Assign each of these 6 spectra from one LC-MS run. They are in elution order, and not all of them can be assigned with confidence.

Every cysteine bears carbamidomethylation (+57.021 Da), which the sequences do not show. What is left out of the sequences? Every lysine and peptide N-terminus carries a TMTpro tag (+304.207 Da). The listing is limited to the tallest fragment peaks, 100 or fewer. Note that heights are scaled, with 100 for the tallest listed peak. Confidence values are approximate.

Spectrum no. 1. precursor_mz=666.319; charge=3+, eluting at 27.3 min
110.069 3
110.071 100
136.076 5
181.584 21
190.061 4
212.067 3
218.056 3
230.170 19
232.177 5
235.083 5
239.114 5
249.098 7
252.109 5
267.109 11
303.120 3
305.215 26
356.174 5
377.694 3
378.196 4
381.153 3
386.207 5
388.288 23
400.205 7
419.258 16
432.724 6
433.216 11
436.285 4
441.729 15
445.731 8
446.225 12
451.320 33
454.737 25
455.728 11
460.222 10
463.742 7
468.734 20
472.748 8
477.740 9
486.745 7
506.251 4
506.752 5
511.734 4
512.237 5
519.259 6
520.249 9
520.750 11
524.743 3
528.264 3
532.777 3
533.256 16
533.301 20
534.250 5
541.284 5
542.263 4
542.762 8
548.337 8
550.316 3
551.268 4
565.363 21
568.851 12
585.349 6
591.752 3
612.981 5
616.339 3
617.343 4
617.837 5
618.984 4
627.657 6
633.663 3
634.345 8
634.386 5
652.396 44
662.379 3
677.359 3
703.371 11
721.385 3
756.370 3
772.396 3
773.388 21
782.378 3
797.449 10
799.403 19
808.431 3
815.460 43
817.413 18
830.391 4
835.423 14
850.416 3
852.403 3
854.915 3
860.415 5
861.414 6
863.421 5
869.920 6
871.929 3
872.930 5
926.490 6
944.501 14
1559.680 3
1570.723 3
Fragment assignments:
m/z 110.071: immonium H
m/z 136.076: immonium Y
m/z 239.114: internal-HE-CO
m/z 249.098: internal-HE-H2O
m/z 252.109: internal-NH
m/z 267.109: internal-HE
m/z 305.215: tag ion
m/z 381.153: internal-NHE
m/z 419.258: b1+
m/z 451.320: y1+
m/z 477.740: b6-H3PO4++
m/z 533.301: b2+
m/z 541.284: y6++
m/z 542.263: b7-H3PO4++
m/z 542.762: b7-H3PO4++ 13C
m/z 548.337: y2-NH3+
m/z 565.363: y2+
m/z 616.339: b3-H2O+
m/z 617.343: b3-H2O+ 13C
m/z 634.345: b3+
m/z 634.386: y3-H2O+
m/z 652.396: y3+
m/z 703.371: b4-H3PO4+
m/z 797.449: y4-H2O+
m/z 815.460: y4+
m/z 817.413: b5-H3PO4+
m/z 926.490: y5-H2O+
m/z 944.501: y5+
m/z 1559.680: y10-H2O+
Candidate: NNTS[+79.9663]NHEYSNK picked at isotope +1 - 95%
Bonds covered: 9 of 10 | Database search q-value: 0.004

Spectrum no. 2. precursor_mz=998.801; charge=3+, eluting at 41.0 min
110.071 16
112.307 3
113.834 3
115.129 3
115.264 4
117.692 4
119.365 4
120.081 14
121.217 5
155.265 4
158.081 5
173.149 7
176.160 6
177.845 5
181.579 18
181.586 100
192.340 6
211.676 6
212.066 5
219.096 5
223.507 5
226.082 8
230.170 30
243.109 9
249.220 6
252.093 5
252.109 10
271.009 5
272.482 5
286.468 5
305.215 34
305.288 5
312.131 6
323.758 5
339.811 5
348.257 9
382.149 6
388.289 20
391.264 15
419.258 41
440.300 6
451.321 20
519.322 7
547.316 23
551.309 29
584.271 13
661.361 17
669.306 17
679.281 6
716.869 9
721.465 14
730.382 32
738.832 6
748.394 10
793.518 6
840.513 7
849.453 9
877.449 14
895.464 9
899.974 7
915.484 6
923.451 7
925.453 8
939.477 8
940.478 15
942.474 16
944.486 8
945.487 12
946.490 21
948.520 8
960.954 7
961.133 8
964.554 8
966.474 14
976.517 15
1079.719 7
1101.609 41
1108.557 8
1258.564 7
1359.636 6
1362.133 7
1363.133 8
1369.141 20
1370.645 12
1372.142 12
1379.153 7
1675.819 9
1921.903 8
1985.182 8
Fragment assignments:
m/z 110.071: immonium H
m/z 120.081: immonium F
m/z 305.215: tag ion
m/z 391.264: a1+
m/z 419.258: b1+
m/z 451.321: y1+
m/z 519.322: a2+
m/z 547.316: b2+
m/z 551.309: y6++
m/z 661.361: b3+
m/z 721.465: y3+
m/z 730.382: b4-H2O+
m/z 748.394: b4+
m/z 877.449: b5-H2O+
m/z 895.464: b5+
m/z 964.554: y5+
m/z 976.517: b6-H2O+
m/z 1101.609: y6+
Candidate: NQNSFVMNNET[+79.9663]NDHNENRK picked at isotope +1 - 60% / NQNS[+79.9663]FVMNNETNDHNENRK picked at isotope +1 - 40%

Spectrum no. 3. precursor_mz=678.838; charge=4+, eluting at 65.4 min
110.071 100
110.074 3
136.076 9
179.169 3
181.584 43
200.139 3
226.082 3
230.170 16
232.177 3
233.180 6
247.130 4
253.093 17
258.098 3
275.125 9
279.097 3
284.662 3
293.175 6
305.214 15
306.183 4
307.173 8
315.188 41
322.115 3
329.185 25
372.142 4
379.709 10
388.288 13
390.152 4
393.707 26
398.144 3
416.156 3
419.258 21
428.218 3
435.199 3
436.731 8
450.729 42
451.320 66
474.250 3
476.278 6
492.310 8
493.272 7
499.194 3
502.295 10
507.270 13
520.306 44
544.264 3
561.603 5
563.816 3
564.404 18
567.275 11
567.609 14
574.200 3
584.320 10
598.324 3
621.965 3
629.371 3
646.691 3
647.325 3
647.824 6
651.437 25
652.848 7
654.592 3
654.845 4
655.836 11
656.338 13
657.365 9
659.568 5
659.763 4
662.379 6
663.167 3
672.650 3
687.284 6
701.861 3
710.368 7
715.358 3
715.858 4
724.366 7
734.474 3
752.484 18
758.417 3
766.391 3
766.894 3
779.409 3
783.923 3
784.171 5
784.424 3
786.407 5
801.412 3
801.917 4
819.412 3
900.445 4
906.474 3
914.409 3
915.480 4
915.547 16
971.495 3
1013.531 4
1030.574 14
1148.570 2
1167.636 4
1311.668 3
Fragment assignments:
m/z 110.071: immonium H
m/z 136.076: immonium Y
m/z 247.130: internal-HH-CO
m/z 253.093: internal-DH
m/z 275.125: internal-HH
m/z 279.097: internal-DY
m/z 305.214: tag ion
m/z 329.185: b3++
m/z 390.152: internal-DHH
m/z 393.707: b4++
m/z 416.156: internal-HDY
m/z 419.258: b1+
m/z 450.729: b5++
m/z 451.320: y1+
m/z 492.310: a2+
m/z 502.295: b2-H2O+
m/z 507.270: b6++
m/z 520.306: b2+
m/z 563.816: b7++
m/z 564.404: y2+
m/z 567.275: y11+++
m/z 567.609: y11+++ 13C
m/z 584.320: y7++
m/z 598.324: b8-H3PO4++
m/z 629.371: a3+
m/z 651.437: y3+
m/z 652.848: y8++
m/z 655.836: b9-H3PO4++
m/z 656.338: b9-H3PO4++ 13C
m/z 657.365: b3+
m/z 710.368: y9++
m/z 724.366: b10-H3PO4++
m/z 734.474: y4-H2O+
m/z 752.484: y4+
m/z 758.417: a4+
m/z 786.407: b4+
m/z 801.412: y11-H3PO4++
m/z 801.917: y11-H3PO4++ 13C
m/z 900.445: b5+
m/z 915.547: y5+
m/z 1013.531: b6+
m/z 1030.574: y6+
m/z 1167.636: y7+
Candidate: NTHENLLS[+79.9663]DHHDYTSLK - 99%
Bonds covered: 16 of 16

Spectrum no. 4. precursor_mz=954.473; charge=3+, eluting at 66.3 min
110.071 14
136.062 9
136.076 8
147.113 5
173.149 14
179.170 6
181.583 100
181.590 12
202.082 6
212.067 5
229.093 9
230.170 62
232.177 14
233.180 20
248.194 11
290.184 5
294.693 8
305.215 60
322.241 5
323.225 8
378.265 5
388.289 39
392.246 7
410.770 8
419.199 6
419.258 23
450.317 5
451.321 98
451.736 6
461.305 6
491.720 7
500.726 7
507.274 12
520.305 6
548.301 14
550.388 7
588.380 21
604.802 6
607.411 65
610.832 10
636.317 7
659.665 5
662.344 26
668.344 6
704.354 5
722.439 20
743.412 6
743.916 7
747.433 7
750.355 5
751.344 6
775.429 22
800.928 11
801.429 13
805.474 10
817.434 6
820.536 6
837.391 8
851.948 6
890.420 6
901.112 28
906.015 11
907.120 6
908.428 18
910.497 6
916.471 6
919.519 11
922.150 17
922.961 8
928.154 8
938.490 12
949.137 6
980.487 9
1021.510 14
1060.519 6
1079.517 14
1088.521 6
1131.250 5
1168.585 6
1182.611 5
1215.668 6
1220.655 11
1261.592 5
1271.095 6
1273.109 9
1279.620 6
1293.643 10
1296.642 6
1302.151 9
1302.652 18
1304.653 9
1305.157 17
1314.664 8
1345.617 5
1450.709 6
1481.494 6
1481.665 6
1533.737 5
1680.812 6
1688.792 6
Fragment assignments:
m/z 136.076: immonium Y
m/z 305.215: tag ion
m/z 419.258: b1+
m/z 451.321: y1+
m/z 520.305: a2+
m/z 548.301: b2+
m/z 550.388: y2+
m/z 607.411: y3+
m/z 662.344: b3+
m/z 722.439: y4+
m/z 743.412: b7++
m/z 743.916: b7++ 13C
m/z 747.433: a4+
m/z 775.429: b4+
m/z 800.928: b8++
m/z 801.429: b8++ 13C
m/z 805.474: y5-H3PO4+
m/z 910.497: a5+
m/z 919.519: y6-H3PO4+
m/z 922.961: b10++
m/z 938.490: b5+
m/z 1021.510: b12-H3PO4++
Candidate: NENLYKDDEDNT[+79.9663]N[+0.9840]GVK - 90%
Bonds covered: 12 of 15

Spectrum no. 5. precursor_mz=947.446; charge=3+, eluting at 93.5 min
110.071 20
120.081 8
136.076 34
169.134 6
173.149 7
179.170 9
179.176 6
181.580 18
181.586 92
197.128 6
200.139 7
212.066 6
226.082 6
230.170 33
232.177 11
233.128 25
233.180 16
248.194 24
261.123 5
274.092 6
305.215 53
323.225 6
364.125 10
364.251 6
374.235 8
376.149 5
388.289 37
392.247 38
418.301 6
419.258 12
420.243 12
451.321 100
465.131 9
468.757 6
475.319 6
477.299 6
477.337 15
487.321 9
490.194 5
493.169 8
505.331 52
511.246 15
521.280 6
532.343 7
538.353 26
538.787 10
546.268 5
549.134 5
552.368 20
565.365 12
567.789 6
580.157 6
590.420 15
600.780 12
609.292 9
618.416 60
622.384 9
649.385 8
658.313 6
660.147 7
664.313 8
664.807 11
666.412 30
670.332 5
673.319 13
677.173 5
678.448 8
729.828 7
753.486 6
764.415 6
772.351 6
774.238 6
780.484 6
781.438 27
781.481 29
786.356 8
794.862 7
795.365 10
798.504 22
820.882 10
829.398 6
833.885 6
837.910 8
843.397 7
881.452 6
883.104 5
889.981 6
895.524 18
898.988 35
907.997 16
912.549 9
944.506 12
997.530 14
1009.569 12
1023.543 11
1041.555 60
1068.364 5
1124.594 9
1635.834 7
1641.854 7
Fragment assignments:
m/z 136.076: immonium Y
m/z 305.215: tag ion
m/z 364.251: a1+
m/z 376.149: internal-PYD
m/z 392.247: b1+
m/z 451.321: y1+
m/z 477.337: a2+
m/z 487.321: b2-H2O+
m/z 490.194: internal-PYDN
m/z 505.331: b2+
m/z 521.280: y6++
m/z 552.368: y2+
m/z 590.420: a3+
m/z 618.416: b3+
m/z 649.385: y3-NH3+
m/z 666.412: y3+
m/z 764.415: y4-NH3+
m/z 781.438: y4+
m/z 944.506: y5+
m/z 1023.543: y6-H2O+
m/z 1041.555: y6+
Candidate: SIIY[+79.9663]NNAS[+79.9663]QDNIPYDNTK picked at isotope +2 - 85% / SIIYNNAS[+79.9663]QDNIPY[+79.9663]DNTK picked at isotope +2 - 10%
Bonds covered: 9 of 17

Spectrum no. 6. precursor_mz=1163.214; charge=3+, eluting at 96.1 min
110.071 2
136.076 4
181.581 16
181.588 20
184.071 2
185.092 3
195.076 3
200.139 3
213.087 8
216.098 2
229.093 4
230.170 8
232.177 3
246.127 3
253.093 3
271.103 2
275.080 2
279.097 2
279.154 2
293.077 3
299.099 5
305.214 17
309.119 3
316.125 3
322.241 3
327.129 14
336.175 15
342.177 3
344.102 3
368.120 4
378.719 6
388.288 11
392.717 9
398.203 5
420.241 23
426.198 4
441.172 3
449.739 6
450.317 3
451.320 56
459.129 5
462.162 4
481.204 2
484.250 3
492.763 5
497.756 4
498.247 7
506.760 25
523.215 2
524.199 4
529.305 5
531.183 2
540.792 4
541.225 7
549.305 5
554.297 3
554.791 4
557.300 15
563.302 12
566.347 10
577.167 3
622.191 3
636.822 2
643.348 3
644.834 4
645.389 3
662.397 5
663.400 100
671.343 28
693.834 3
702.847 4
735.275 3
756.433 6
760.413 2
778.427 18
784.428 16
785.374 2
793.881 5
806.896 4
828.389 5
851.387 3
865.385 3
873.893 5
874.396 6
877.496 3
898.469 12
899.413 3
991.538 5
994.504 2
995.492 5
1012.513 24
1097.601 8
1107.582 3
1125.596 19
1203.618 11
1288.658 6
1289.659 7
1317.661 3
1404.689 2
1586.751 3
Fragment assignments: -
Candidate: unknown

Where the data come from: Origin (species): Plasmodium falciparum 3D7. The study examines how stimulation loop phosphorylation (T695) and cGMP binding regulate the Plasmodium falciparum cGMP-dependent protein kinase PKG during egress. Schizonts from a PKG-GFP control line and rapamycin-treated T695A and T695E mutant lines were synchronised with compound 2, released for 15 minutes, and profiled by TMTpro 18-plex phosphoproteomics. All conditions are mixed in each run. Saponin-lysed schizonts, urea extraction, LysC/trypsin digestion, TMTpro 18-plex labelling, SMOAC (TiO2 and Fe-NTA) phosphopeptide enrichment, high-pH reversed-phase fractionation; nanoLC on 50 cm EASY-Spray column, Orbitrap DDA with HCD MS2 and SPS MS3. Sample conditions: strain: 3D7; material: schizonts; treatment: compound 2 for 2 h then washout for 15 min; extract: phosphopeptides (SMOAC TiO2 and Fe-NTA), high pH reversed-phase fraction; tmt mix: PKG-GFP control, pkg T695A and pkg T695E lines (rapamycin treated), 3 biological x 2 technical replicates; fraction: 4. Proteolysis was carried out with trypsin. Setup: Orbitrap Eclipse, HCD.